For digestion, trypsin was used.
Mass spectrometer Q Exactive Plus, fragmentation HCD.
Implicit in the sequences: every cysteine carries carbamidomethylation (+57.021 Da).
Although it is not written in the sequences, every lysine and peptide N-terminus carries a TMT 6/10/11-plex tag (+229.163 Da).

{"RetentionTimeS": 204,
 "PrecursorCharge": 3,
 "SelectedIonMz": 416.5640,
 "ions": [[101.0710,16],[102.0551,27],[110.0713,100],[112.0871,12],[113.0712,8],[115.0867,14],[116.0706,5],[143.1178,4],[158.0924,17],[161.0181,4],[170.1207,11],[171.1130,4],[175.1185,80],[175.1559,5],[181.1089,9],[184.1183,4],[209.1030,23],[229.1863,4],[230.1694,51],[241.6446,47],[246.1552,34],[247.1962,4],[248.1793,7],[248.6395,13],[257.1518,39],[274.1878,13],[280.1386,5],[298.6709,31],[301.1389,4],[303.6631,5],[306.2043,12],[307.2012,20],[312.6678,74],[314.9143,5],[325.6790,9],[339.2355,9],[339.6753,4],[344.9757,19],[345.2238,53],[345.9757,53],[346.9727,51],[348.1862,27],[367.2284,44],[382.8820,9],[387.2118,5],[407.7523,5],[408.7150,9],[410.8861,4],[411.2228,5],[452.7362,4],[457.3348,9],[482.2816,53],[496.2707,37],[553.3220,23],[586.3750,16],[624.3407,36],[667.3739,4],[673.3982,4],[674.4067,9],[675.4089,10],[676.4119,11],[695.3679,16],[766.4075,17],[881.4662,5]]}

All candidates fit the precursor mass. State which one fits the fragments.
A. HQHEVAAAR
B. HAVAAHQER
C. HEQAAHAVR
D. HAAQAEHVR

Answer: C

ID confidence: 99%
Ions assigned:
101.0710	Q immonium
102.0551	E immonium
110.0713	H immonium
112.0871	R-17 immonium
143.1178	AV-28 internal
158.0924	y1-17
171.1130	AV internal
175.1185	y1
181.1089	AH-28 internal
184.1183	b1^2+
209.1030	AH internal
230.1694	intact tag
241.6446	y4^2+
248.6395	b2^2+
274.1878	y2
280.1386	AAH internal
303.6631	b3-18^2+
312.6678	b3^2+
339.2355	a1
339.6753	b4-17^2+
345.2238	y3
348.1862	b4^2+
367.2284	b1
410.8861	p-17^3+
411.2228	p-17^3+ iso1
482.2816	y4
496.2707	b2
553.3220	y5
624.3407	p^2+
667.3739	a4
695.3679	b4
766.4075	b5
881.4662	y8